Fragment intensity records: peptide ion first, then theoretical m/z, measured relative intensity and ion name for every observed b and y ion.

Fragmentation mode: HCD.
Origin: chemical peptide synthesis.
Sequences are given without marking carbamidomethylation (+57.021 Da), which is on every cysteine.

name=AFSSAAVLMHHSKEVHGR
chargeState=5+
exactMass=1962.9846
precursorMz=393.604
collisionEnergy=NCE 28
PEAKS
1. (175.119 19) y1
2. (185.103 18) y3^2
3. (219.113 28) b2
4. (232.140 27) y2
5. (234.638 15) y4^2
6. (271.484 1) y7^3
7. (306.145 7) b3
8. (362.857 60) y9^3
9. (369.199 47) y3
10. (393.177 6) b4
11. (406.537 46) y10^3
12. (406.722 20) y7^2
13. (444.231 75) y11^3
14. (464.214 14) b5
15. (468.268 40) y4
16. (475.252 100) y8^2
17. (477.254 37) y12^3
18. (500.933 15) y13^3
19. (508.255 7) b10^2
20. (524.612 9) y14^3
21. (543.781 92) y9^2
22. (553.623 4) y15^3
23. (597.310 37) y5
24. (609.301 71) y10^2
25. (665.844 94) y11^2
26. (715.378 29) y12^2
27. (725.405 20) y6
28. (750.896 21) y13^2
29. (786.415 5) y14^2
30. (812.437 56) y7
31. (949.496 36) y8
32. (1086.555 4) y9

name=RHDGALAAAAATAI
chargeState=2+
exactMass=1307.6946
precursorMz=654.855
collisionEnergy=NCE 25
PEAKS
1. (132.102 3) y1
2. (203.139 14) y2
3. (294.167 2) b2
4. (304.187 12) y3
5. (361.191 3) b7^2
6. (375.224 5) y4
7. (396.709 18) b8^2
8. (409.194 2) b3
9. (432.228 61) b9^2
10. (446.261 3) y5
11. (466.216 1) b4
12. (467.746 100) b10^2
13. (503.265 71) b11^2
14. (517.298 2) y6
15. (537.253 2) b5
16. (553.789 60) b12^2
17. (588.335 1) y7
18. (589.307 16) b13^2
19. (650.337 4) b6
20. (659.372 1) y8
21. (721.374 6) b7
22. (772.456 1) y9
23. (792.411 8) b8
24. (863.448 12) b9
25. (934.485 12) b10
26. (1005.522 18) b11
27. (1106.570 5) b12
28. (1177.607 2) b13

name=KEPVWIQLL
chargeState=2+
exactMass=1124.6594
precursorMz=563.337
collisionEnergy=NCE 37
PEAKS
1. (132.102 40) y1
2. (245.186 39) y2
3. (258.145 22) b2
4. (320.676 6) b5^2
5. (373.245 2) y3
6. (454.266 31) b4
7. (640.345 100) b5
8. (753.429 38) b6
9. (881.488 24) b7
10. (994.572 4) b8

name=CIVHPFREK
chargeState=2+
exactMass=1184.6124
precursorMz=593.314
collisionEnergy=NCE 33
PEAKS
1. (147.113 10) y1
2. (274.122 40) b2
3. (276.155 1) y2
4. (338.692 2) y5^2
5. (373.190 12) b3
6. (407.222 20) y6^2
7. (432.257 3) y3
8. (455.739 2) b7^2
9. (456.756 6) y7^2
10. (510.249 13) b4
11. (513.298 2) y8^2
12. (520.261 2) b8^2
13. (579.325 4) y4
14. (676.378 100) y5
15. (754.370 2) b6
16. (813.437 39) y6
17. (910.472 1) b7
18. (912.505 30) y7
19. (1025.589 1) y8

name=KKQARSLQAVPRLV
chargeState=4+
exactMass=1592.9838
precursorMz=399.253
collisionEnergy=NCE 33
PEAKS
1. (118.086 1) y1
2. (129.102 16) b2^2
3. (193.132 1) b3^2
4. (231.170 1) y2
5. (242.666 6) y4^2
6. (257.197 1) b2
7. (271.508 1) b7^3
8. (292.200 1) y5^2
9. (314.194 3) b8^3
10. (350.217 2) b6^2
11. (385.256 7) b3
12. (387.271 2) y3
13. (406.759 9) b7^2
14. (456.293 1) b4
15. (470.788 36) b8^2
16. (484.324 100) y4
17. (506.307 50) b9^2
18. (555.841 1) b10^2
19. (583.393 2) y5
20. (612.394 1) b5
21. (654.430 2) y6
22. (940.569 1) b8

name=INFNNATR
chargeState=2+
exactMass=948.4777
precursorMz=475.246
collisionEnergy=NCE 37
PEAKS
1. (175.119 32) y1
2. (228.134 32) b2
3. (276.167 13) y2
4. (347.204 15) y3
5. (361.683 1) y6^2
6. (375.203 2) b3
7. (461.247 32) y4
8. (575.290 58) y5
9. (722.358 100) y6
10. (836.401 83) y7

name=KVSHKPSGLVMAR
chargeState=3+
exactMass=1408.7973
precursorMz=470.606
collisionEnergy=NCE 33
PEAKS
1. (175.119 58) y1
2. (228.171 5) b2
3. (246.156 10) y2
4. (290.682 5) b5^2
5. (315.203 2) b3
6. (339.208 3) b6^2
7. (377.197 26) y3
8. (382.724 2) b7^2
9. (415.731 31) y8^2
10. (452.262 32) b4
11. (467.777 6) b9^2
12. (476.265 32) y4
13. (479.779 14) y9^2
14. (517.311 5) b10^2
15. (548.308 8) y10^2
16. (580.357 12) b5
17. (582.832 3) b11^2
18. (591.824 25) y11^2
19. (641.358 19) y12^2
20. (646.370 26) y6
21. (733.403 33) y7
22. (830.455 100) y8
23. (958.550 12) y9

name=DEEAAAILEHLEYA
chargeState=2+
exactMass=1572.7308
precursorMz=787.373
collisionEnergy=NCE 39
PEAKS
1. (245.077 100) b2
2. (253.118 27) y2
3. (374.119 50) b3
4. (445.157 22) b4
5. (495.245 1) y4
6. (516.194 13) b5
7. (587.231 13) b6
8. (632.304 10) y5
9. (700.315 4) b7
10. (761.346 1) y6
11. (813.399 2) b8
12. (874.430 2) y7
13. (942.441 1) b9
14. (987.515 1) y8
15. (1058.552 2) y9
16. (1079.500 2) b10
17. (1129.589 1) y10
18. (1192.584 2) b11
19. (1200.626 1) y11
20. (1321.627 1) b12

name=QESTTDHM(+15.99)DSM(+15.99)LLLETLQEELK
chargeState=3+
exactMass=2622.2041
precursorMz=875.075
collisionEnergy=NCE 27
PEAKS
1. (147.113 10) y1
2. (258.108 18) b2
3. (260.197 9) y2
4. (345.140 3) b3
5. (389.239 5) y3
6. (518.282 15) y4
7. (574.712 3) b10^2
8. (608.345 4) y10^2
9. (646.341 29) y5
10. (648.229 40) b11^2
11. (704.771 53) b12^2
12. (759.425 26) y6
13. (761.313 24) b13^2
14. (817.855 8) b14^2
15. (860.472 57) y7
16. (882.377 4) b15^2
17. (989.515 87) y8
18. (1102.599 100) y9
19. (1183.559 13) y20^2
20. (1215.683 30) y10
21. (1328.767 7) y11
22. (1408.536 5) b12

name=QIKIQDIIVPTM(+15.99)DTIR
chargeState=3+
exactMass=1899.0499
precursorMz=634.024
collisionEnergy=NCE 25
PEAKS
1. (175.119 1) y1
2. (242.150 1) b2
3. (363.711 2) b6^2
4. (376.684 1) y6^2
5. (389.251 1) y3
6. (420.253 21) b7^2
7. (425.210 50) y7^2
8. (474.745 14) y8^2
9. (476.795 21) b8^2
10. (526.329 4) b9^2
11. (651.313 3) y5
12. (726.414 7) b6
13. (752.361 4) y6
14. (839.499 24) b7
15. (849.413 100) y7
16. (948.482 17) y8
17. (952.583 20) b8
18. (1051.651 8) b9
19. (1061.566 4) y9

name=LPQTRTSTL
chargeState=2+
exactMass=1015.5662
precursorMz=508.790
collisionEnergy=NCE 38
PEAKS
1. (132.102 13) y1
2. (211.144 5) b2
3. (233.150 8) y2
4. (339.203 1) b3
5. (403.722 1) y7^2
6. (421.229 2) y4
7. (443.243 9) b8^2
8. (452.248 48) y8^2
9. (577.330 7) y5
10. (596.352 1) b5
11. (678.378 64) y6
12. (784.431 2) b7
13. (806.437 100) y7
14. (885.479 4) b8
15. (903.489 53) y8

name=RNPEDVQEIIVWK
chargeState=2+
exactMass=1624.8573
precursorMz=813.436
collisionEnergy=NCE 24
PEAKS
1. (147.113 20) y1
2. (271.151 7) b2
3. (333.192 100) y2
4. (420.204 2) b7^2
5. (432.261 44) y3
6. (484.725 27) b8^2
7. (497.247 3) b4
8. (541.267 64) b9^2
9. (545.345 15) y4
10. (597.809 83) b10^2
11. (612.274 40) b5
12. (647.344 38) b11^2
13. (658.429 10) y5
14. (711.342 4) b6
15. (740.383 21) b12^2
16. (839.401 3) b7
17. (968.443 27) b8
18. (1014.598 29) y8
19. (1081.527 31) b9
20. (1129.625 2) y9
21. (1194.611 48) b10
22. (1293.680 94) b11
23. (1355.721 2) y11
24. (1469.763 2) y12
25. (1479.759 13) b12

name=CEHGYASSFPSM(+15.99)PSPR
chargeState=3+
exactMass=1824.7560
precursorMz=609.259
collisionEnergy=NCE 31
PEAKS
1. (175.119 4) y1
2. (228.632 4) y4^2
3. (272.172 4) y2
4. (394.192 86) y7^2
5. (427.139 5) b3
6. (456.257 89) y4
7. (467.726 4) y8^2
8. (484.161 5) b4
9. (603.292 17) y5
10. (647.224 19) b5
11. (690.324 34) y6
12. (700.319 4) y13^2
13. (718.261 31) b6
14. (787.377 100) y7
15. (805.293 11) b7
16. (892.325 32) b8
17. (1039.394 26) b9

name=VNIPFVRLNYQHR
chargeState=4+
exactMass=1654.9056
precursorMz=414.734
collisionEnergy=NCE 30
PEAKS
1. (156.593 1) y2^2
2. (175.119 13) y1
3. (214.119 16) b2
4. (302.154 1) y4^2
5. (312.178 6) y2
6. (362.537 1) y8^3
7. (411.560 1) y9^3
8. (440.236 3) y3
9. (443.911 27) y10^3
10. (493.768 4) y7^2
11. (543.302 22) y8^2
12. (603.300 2) y4
13. (616.836 63) y9^2
14. (665.362 100) y10^2
15. (717.343 2) y5
16. (830.427 3) y6